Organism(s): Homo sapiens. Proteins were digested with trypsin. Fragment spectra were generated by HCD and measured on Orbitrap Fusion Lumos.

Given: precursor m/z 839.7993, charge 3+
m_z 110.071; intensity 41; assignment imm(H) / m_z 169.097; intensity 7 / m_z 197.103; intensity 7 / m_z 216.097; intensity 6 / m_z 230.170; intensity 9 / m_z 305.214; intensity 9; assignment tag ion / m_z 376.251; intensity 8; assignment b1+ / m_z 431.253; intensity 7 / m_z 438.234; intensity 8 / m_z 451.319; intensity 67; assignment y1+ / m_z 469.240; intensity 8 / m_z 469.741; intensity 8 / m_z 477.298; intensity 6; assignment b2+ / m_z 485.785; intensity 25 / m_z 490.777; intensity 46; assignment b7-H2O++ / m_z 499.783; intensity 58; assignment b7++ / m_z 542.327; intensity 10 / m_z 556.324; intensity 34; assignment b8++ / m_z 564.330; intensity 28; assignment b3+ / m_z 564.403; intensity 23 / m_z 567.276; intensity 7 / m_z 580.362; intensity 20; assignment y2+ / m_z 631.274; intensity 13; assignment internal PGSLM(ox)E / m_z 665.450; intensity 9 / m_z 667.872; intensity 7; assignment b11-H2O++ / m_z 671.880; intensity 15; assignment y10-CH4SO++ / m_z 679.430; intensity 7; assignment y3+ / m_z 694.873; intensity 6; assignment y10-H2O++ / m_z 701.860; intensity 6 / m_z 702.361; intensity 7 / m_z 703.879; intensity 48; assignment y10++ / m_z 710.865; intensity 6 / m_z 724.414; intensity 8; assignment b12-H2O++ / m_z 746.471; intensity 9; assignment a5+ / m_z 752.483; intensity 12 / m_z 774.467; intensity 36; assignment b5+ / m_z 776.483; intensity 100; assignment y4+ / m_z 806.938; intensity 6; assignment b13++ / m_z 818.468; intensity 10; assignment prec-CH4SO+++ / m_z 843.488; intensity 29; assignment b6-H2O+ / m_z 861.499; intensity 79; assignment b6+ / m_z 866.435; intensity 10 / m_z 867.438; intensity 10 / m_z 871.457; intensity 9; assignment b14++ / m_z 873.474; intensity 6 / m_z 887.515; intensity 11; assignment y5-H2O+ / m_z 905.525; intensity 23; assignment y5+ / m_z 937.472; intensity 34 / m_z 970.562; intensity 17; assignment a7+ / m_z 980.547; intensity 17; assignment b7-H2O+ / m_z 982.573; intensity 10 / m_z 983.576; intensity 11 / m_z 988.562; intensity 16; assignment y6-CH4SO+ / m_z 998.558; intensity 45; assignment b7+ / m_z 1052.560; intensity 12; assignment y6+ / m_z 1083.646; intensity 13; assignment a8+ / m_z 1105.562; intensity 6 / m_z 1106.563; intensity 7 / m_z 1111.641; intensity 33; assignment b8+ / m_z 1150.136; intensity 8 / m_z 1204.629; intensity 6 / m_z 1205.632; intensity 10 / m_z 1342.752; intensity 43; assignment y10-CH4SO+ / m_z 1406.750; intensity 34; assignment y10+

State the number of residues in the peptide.
18 residues in total.

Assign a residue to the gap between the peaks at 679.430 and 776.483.
The distance between the peaks is 97.053, which fits the residue mass of proline (P), 97.053.

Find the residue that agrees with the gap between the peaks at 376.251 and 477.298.
Difference 101.047, in line with threonine (T) (residue mass 101.048).

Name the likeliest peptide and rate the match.
(tmtpro)-ATSPISHLPGSLM(ox)EPVEK(tmtpro)
Match confidence: 0.99

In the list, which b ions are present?
b1, b2, b3, b5, b6, b7, b8, b13 and b14.

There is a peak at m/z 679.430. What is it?
The ion y3+ gives the peak at m/z 679.430; it corresponds to the last 3 residues (VEK), charge 1+.

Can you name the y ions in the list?
y1, y2, y3, y4, y5, y6 and y10.